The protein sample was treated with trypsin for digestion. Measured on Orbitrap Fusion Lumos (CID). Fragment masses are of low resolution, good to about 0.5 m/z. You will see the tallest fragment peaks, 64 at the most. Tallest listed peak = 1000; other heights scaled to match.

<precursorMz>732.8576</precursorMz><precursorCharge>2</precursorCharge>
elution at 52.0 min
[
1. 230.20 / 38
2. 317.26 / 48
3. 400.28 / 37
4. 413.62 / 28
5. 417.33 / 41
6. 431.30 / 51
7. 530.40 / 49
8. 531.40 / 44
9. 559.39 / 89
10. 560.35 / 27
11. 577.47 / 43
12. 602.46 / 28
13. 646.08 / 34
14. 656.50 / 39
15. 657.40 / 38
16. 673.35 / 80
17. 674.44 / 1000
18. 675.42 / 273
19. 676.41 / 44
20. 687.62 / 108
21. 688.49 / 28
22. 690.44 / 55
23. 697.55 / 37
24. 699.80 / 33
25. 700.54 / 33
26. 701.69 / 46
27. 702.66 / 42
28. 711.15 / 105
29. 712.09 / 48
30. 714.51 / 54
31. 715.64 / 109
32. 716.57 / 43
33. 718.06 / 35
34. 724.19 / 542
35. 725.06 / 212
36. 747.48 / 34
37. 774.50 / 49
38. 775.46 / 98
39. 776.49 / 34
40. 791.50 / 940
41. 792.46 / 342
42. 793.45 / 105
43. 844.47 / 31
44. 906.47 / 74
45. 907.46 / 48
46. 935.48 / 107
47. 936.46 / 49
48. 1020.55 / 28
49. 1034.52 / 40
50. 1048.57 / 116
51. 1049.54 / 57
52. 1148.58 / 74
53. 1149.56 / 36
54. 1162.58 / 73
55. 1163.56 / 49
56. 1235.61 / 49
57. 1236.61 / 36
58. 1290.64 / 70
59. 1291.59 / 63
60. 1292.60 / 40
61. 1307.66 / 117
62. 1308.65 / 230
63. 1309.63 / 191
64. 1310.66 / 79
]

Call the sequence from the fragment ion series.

Neutral mass 1463.701 Da (precursor m/z 732.8576, 2+).

Stepping through the y ions from the C-terminus, beginning from water plus a proton (19.018):
y? 417.33: +398.31 = a gap, not read here
y? 530.40: +113.07 = L/I
y? 690.44: +160.04 = C(+57.02)
y? 791.50: +101.06 = T
y? 906.47: +114.97 = D
y? 1034.52: +128.05 = Q
y? 1148.58: +114.06 = N
What remains between the final y ion and the whole peptide (MH+)? 316.13 = S with the terminal +229.16

For the b series, read from the N-terminus and start from a proton (1.007):
b1 317.26: +316.25 = S with the terminal +229.16
b2 431.30: +114.04 = N
b3 559.39: +128.09 = Q
b4 674.44: +115.05 = D
b5 775.46: +101.02 = T
b6 935.48: +160.02 = C(+57.02)
b7 1048.57: +113.09 = L/I
b8 1162.58: +114.01 = N
b9 1290.64: +128.06 = Q
Whole peptide (MH+, less water) minus the last b ion: 156.06 = R

The peptide assignment is [+229.1629]-SNQDTC[+57.0215]LNQR, for which the calculated mass is 1463.699 Da. These steps cannot tell L from I.

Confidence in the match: high
Peak assignments: {"b1": 317.26, "y3-NH3": 400.28, "y3": 417.33, "b2": 431.30, "y4": 530.40, "b3": 559.39, "b3 M+1": 560.35, "b4-H2O": 656.50, "y5-NH3": 673.35, "b4": 674.44, "b4 M+1": 675.42, "y5": 690.44, "prec-H2O^2": 724.19, "a5": 747.48, "y6-NH3": 774.50, "b5": 775.46, "b5 M+1": 776.49, "y6": 791.50, "y6 M+1": 792.46, "y7": 906.47, "b6": 935.48, "b6 M+1": 936.46, "a7": 1020.55, "y8": 1034.52, "b7": 1048.57, "b7 M+1": 1049.54, "y9": 1148.58, "y9 M+1": 1149.56, "b8": 1162.58, "b8 M+1": 1163.56, "b9": 1290.64, "b9 M+1": 1291.59}